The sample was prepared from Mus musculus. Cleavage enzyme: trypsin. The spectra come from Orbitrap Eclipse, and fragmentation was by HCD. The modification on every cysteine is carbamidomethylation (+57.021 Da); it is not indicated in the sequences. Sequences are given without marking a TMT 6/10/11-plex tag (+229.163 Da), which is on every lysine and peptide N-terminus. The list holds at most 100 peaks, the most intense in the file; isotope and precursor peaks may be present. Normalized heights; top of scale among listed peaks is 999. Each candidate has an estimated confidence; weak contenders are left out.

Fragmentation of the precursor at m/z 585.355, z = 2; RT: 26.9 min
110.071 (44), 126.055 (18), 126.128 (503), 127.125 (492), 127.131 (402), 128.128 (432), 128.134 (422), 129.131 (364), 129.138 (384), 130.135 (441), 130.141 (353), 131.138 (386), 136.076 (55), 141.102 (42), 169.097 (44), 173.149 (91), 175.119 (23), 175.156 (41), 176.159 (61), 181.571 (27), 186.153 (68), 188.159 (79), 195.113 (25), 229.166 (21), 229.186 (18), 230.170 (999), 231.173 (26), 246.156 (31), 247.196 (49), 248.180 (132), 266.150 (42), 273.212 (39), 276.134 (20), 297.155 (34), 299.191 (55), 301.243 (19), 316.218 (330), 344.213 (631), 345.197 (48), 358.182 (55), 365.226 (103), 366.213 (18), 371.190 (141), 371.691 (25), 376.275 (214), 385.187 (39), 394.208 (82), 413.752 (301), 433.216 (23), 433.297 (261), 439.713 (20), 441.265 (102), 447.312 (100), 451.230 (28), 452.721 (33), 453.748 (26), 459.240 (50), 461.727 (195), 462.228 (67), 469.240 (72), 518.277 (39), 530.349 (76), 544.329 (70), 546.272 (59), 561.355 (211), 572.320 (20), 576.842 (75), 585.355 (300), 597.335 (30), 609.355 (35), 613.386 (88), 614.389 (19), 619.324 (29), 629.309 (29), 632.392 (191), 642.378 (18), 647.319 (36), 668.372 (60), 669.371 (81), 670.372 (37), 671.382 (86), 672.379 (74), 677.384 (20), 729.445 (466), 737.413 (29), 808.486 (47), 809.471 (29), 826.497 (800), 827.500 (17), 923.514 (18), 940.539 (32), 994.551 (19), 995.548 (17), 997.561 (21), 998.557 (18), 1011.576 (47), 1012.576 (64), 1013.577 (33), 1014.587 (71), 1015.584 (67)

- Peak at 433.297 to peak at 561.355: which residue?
  Between the peaks lies a gap of 128.058, matching glutamine (Q), for which the residue mass is 128.059.

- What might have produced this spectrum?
  NPPAQGK
Est. probability: 0.99

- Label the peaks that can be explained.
  230.17 cleaved tag, 826.50 y6, 344.21 b1, 126.13 reporter ion, 127.13 reporter ion, 729.45 y5, 130.14 reporter ion, 128.13 reporter ion, 128.13 reporter ion, 127.13 reporter ion, 131.14 reporter ion, 129.14 reporter ion, 129.13 reporter ion, 130.14 reporter ion, 316.22 a1, 413.75 y6++, 585.36 prec++, 433.30 y2, 376.28 y1, 561.36 y3, 632.39 y4, 365.23 y5++, 441.27 b2, 394.21 internal PPAQ, 576.84 prec-NH3++, 544.33 y3-NH3, 169.10 internal PA, 266.15 internal PPA, 141.10 internal PA-CO, 609.36 b4, 297.16 internal PAQ, 737.41 b5, 809.47 y6-NH3, 451.23 internal PPAQG, 231.17 cleaved tag 13C, 195.11 internal PP, 827.50 y6 13C

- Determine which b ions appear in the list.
  b1, b2, b4 and b5.

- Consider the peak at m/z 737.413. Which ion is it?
  Ion: b5. m/z: 737.413. Corresponds to the first 5 residues (NPPAQ), charge 1+.

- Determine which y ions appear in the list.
  y1, y2, y3, y4, y5 and y6.